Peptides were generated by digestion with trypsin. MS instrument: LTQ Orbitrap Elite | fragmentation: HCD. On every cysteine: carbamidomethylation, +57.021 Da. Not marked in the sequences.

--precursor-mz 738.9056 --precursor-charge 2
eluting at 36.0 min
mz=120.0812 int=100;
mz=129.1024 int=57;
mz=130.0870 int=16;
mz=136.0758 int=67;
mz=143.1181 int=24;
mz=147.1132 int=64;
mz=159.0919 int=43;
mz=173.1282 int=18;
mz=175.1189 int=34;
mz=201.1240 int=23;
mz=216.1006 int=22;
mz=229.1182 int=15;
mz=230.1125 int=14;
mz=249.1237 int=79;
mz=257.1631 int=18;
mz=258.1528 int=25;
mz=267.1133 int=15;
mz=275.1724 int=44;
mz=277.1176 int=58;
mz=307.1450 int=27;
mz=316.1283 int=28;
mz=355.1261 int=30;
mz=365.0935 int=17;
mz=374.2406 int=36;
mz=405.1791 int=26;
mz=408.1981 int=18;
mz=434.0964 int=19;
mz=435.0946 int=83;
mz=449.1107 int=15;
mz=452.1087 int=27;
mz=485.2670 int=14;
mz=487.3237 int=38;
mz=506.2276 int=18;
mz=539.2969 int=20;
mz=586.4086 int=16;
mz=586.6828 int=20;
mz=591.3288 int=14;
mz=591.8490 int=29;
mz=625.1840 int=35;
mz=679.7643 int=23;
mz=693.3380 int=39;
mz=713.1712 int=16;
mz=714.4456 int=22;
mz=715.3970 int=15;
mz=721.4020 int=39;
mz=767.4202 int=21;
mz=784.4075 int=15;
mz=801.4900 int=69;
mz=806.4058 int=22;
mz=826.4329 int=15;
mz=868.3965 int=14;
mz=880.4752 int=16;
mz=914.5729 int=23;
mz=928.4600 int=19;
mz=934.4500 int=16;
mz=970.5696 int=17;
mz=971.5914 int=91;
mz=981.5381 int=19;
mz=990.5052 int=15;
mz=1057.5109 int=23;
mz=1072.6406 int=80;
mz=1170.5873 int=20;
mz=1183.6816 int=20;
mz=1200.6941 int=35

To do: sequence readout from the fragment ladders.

Precursor m/z 738.9056, charge 2+, neutral mass 1475.797 Da.

y series, C-terminal end first, starting from the mass of water plus a proton (19.018):
y1 147.1132: +128.0954 = K
y2 275.1724: +128.0592 = Q
y3 374.2406: +99.0682 = V
y4 487.3237: +113.0831 = L/I
y6 714.4456: +227.1219 = a gap that could be A + R, or L/I + N, or Q + V
y7 801.4900: +87.0444 = S
y8 914.5729: +113.0829 = L/I
y9 971.5914: +57.0185 = G
y10 1072.6406: +101.0492 = T
y11 1200.6941: +128.0535 = Q
End of the y ladder to MH+: 276.11 = a gap that could be E + F

The b-ion series, read from the N-terminus, with a start of 1.007 (one proton):
b2 277.1176: +276.1103 = a gap that could be E + F
b3 405.1791: +128.0615 = Q
b4 506.2276: +101.0485 = T
b? 990.5052: +484.2776 = a gap that this step does not resolve

Putting the steps together: [276.1103 Da]QTGLS[227.1219 Da]LVQK. This is not a full sequence. L stands for leucine or isoleucine, which have the same mass.

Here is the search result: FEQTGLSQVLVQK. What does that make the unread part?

- FE: calculated 276.111, observed 276.1103
- QV: calculated 227.127, observed 227.1219
Its calculated mass is 1475.798 Da, and the precursor gives 1475.797.

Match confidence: firm, 99%
Identified fragments: 120.0812: immonium F; 129.1024: y1-H2O+; 130.0870: y1-NH3+; 147.1132: y1+; 173.1282: LS-CO internal; 201.1240: LS internal; 216.1006: SQ internal; 230.1125: QT internal; 249.1237: a2+; 257.1631: y2-H2O+; 275.1724: y2+; 277.1176: b2+; 374.2406: y3+; 405.1791: b3+; 487.3237: y4+; 506.2276: b4+; 591.8490: y11-H2O++; 714.4456: y6+; 801.4900: y7+; 914.5729: y8+; 971.5914: y9+; 990.5052: b9+; 1072.6406: y10+; 1183.6816: y11-NH3+; 1200.6941: y11+